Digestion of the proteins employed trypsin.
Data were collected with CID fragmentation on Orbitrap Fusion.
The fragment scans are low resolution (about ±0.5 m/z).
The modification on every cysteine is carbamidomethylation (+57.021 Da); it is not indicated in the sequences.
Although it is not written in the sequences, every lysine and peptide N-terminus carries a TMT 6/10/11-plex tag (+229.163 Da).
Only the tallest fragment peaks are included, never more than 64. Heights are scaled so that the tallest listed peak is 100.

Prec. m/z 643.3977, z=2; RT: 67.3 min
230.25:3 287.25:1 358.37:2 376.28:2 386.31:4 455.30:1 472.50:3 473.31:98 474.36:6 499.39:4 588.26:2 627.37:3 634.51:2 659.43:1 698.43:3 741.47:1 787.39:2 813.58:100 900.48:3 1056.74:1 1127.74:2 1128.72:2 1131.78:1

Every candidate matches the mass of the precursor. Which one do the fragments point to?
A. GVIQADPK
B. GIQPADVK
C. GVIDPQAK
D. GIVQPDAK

A
Per candidate, the matched b and y ions number 12 for A, 2 for B, 6 for C and 6 for D.

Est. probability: 99%
Annotated peaks: {"287.25": "b1", "376.28": "y1", "386.31": "b2", "455.30": "y2-H2O", "473.31": "y2", "474.36": "y2 13C", "499.39": "b3", "588.26": "y3", "627.37": "b4", "634.51": "precursor-H2O^2+", "659.43": "y4", "698.43": "b5", "813.58": "b6", "900.48": "y6"}